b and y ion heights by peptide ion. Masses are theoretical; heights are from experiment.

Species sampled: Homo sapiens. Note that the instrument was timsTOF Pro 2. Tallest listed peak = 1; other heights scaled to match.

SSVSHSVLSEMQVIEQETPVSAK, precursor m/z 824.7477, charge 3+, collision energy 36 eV
218.150; 0.276 (y2+)
305.182; 0.428 (y3+)
442.727; 0.468 (b9++)
501.303; 0.448 (y5+)
551.293; 0.537 (y10++)
572.769; 0.498 (b11++)
600.827; 0.630 (y11++)
602.351; 0.177 (y6+)
636.798; 1.000 (b12++)
664.856; 0.236 (y12++)
684.331; 0.443 (b7+)
686.332; 0.611 (b13++)
731.393; 0.217 (y7+)
742.874; 0.478 (b14++)
797.415; 0.369 (b8+)
807.396; 0.660 (b15++)
859.452; 0.591 (y8+)
884.447; 0.232 (b9+)
935.946; 0.384 (b17++)
986.470; 0.271 (b18++)
988.006; 0.256 (y18++)
988.495; 0.463 (y9+)
1013.490; 0.177 (b10+)
1100.052; 0.044 (y20++)
1101.579; 0.399 (y10+)
1144.530; 0.167 (b11+)
1200.647; 0.345 (y11+)
1272.589; 0.276 (b12+)
1371.657; 0.202 (b13+)
1613.784; 0.236 (b15+)

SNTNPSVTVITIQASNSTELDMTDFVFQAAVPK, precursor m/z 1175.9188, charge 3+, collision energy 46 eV
244.166; 0.667 (y2+)
303.130; 0.690 (b3+)
343.234; 0.806 (y3+)
414.271; 0.791 (y4+)
417.173; 0.411 (b4+)
485.308; 0.589 (y5+)
601.258; 0.372 (b6+)
613.367; 0.496 (y6+)
677.347; 1.000 (y12++)
700.326; 0.690 (b7+)
760.435; 0.744 (y7+)
801.374; 0.589 (b8+)
859.504; 0.372 (y8+)
900.442; 0.690 (b9+)
1006.572; 0.434 (y9+)
1013.526; 0.318 (b10+)
1086.020; 0.597 (y20++)
1114.574; 0.481 (b11+)
1121.599; 0.411 (y10+)
1150.049; 0.628 (y21++)
1206.591; 0.729 (y22++)
1222.647; 0.667 (y11+)
1227.658; 0.388 (b12+)
1353.687; 0.349 (y12+)
1355.717; 0.163 (b13+)
1413.715; 0.333 (y26++)
1426.754; 0.395 (b14+)
1506.765; 0.326 (y28++)

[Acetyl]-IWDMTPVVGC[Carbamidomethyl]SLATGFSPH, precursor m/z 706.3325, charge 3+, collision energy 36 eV
253.130; 0.094 (y2+)
340.162; 1.000 (y3+)
457.208; 0.094 (b3+)
487.230; 0.552 (y4+)
714.851; 0.094 (y14++)
716.336; 0.562 (y7+)

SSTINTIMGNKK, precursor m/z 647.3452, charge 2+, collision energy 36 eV
276.119; 0.261 (b3+)
446.272; 0.415 (y4+)
503.246; 0.250 (b5+)
577.313; 0.341 (y5+)
690.397; 1.000 (y6+)
791.444; 0.375 (y7+)
905.487; 0.784 (y8+)
1018.571; 0.455 (y9+)
1119.619; 0.551 (y10+)
1147.578; 0.142 (b11+)

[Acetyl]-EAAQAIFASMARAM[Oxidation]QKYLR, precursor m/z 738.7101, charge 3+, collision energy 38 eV
354.214; 0.192 (y5++)
442.193; 1.000 (b4+)
451.266; 0.460 (y3+)
463.250; 0.469 (y7++)
513.230; 0.496 (b5+)
541.300; 0.040 (y8++)
626.314; 0.040 (b6+)
645.319; 0.420 (b12++)
818.385; 0.277 (b15++)
844.420; 0.241 (b8+)
854.455; 0.688 (y6+)
882.432; 0.357 (b16++)
925.492; 0.473 (y7+)
1062.492; 0.223 (b10+)
1289.631; 0.621 (b12+)
1360.668; 0.362 (b13+)
1635.762; 0.214 (b15+)

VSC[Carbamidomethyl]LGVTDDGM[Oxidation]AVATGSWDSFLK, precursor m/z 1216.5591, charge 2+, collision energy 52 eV
347.138; 0.832 (b3+)
407.265; 0.701 (y3+)
460.222; 0.825 (b4+)
494.297; 0.664 (y4+)
517.244; 0.445 (b5+)
609.324; 0.263 (y5+)
616.312; 0.795 (b6+)
717.360; 0.518 (b7+)
795.404; 0.569 (y6+)
832.387; 0.503 (b8+)
882.436; 0.146 (y7+)
939.457; 1.000 (y8+)
947.414; 0.343 (b9+)
1040.505; 0.577 (y9+)
1111.542; 0.876 (y10+)
1151.471; 0.409 (b11+)
1210.610; 0.445 (y11+)
1222.508; 0.190 (b12+)
1281.647; 0.489 (y12+)
1321.576; 0.482 (b13+)
1392.613; 0.664 (b14+)

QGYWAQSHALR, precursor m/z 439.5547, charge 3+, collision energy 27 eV
359.240; 0.449 (y3+)
391.717; 0.652 (y7++)
484.757; 0.696 (y8++)
496.299; 0.677 (y4+)
515.230; 0.494 (b9++)
535.230; 0.291 (b4+)
566.288; 0.291 (y9++)
583.331; 0.905 (y5+)
606.267; 0.551 (b5+)
711.390; 0.481 (y6+)
782.427; 1.000 (y7+)
968.506; 0.563 (y8+)
1131.569; 0.057 (y9+)

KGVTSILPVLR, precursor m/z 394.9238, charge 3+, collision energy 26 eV
242.666; 0.359 (y4++)
285.192; 0.212 (b3+)
299.208; 0.144 (y5++)
386.240; 0.308 (b4+)
387.271; 0.384 (y3+)
473.272; 0.251 (b5+)
484.324; 1.000 (y4+)
586.356; 0.938 (b6+)
597.408; 0.537 (y5+)
699.440; 0.254 (b7+)
797.524; 0.124 (y7+)

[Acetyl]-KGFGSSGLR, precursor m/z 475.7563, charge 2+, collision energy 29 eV
228.134; 0.214 (b2+)
288.203; 0.071 (y2+)
345.224; 0.099 (y3+)
375.203; 0.088 (b3+)
432.224; 0.063 (b4+)
432.257; 0.157 (y4+)
519.289; 0.127 (y5+)
576.310; 0.791 (y6+)
723.378; 1.000 (y7+)
776.394; 0.120 (b8+)

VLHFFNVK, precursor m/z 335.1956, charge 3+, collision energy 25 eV
360.224; 0.725 (y3+)
497.287; 0.450 (b4+)
507.293; 0.725 (y4+)
654.361; 1.000 (y5+)
791.420; 0.527 (y6+)

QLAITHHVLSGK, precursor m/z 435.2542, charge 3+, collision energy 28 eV
204.134; 0.628 (y2+)
291.166; 0.179 (y3+)
313.187; 0.316 (b3+)
320.692; 0.578 (y6++)
389.222; 0.628 (y7++)
404.250; 0.642 (y4+)
439.746; 1.000 (y8++)
496.288; 0.610 (y9++)
503.319; 0.573 (y5+)
527.319; 0.468 (b5+)
531.806; 0.670 (y10++)
579.325; 0.353 (b11++)
588.348; 0.381 (y11++)
640.378; 0.381 (y6+)
664.378; 0.335 (b6+)
777.437; 0.656 (y7+)
878.484; 0.330 (y8+)
991.568; 0.041 (y9+)

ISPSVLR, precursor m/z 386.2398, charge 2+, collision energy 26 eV
387.271; 0.373 (y3+)
474.303; 0.447 (y4+)
484.277; 0.160 (b5+)
571.356; 1.000 (y5+)
658.388; 0.459 (y6+)